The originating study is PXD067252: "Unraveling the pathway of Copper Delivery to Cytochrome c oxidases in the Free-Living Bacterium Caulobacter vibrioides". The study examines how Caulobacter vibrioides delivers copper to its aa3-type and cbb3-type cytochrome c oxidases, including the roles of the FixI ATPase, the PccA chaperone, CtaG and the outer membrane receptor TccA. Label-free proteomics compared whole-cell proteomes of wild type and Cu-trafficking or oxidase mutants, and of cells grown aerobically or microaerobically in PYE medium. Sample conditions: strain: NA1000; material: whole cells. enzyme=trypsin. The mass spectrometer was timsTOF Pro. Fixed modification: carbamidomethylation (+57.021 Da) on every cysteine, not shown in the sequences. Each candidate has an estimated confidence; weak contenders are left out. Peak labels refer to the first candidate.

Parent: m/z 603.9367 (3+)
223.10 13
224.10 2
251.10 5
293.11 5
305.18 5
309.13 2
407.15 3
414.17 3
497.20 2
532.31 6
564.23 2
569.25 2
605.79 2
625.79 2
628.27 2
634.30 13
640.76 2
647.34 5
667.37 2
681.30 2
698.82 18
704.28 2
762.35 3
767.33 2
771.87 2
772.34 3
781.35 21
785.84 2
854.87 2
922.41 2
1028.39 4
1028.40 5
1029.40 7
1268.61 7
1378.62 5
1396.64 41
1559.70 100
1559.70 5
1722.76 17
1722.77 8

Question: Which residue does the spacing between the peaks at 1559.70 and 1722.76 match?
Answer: It works out to 163.06, which fits tyrosine (Y) (residue mass 163.06).

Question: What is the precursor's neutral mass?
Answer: 1808.788 Da, obtained as 3 × (m/z − 1.00728).

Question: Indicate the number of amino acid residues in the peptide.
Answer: Length: 15 residues.

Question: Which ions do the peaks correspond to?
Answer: {"305.18": "y3+ +SAK", "532.31": "y5+ +QV", "647.34": "y6+ +D", "605.79": "y10++", "634.30": "y11++ +G", "1396.64": "y12+ +E", "698.82": "y12++", "1559.70": "y13+ +Y", "1722.76": "y14+ +Y", "251.10": "b2+ +SY", "414.17": "b3+ +Y", "922.41": "y8-NH3+", "625.79": "y11-NH3++", "1378.62": "y12-H2O+", "223.10": "a2+"}

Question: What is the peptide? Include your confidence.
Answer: SYYEGRDEYDQVSAK (confidence 99%)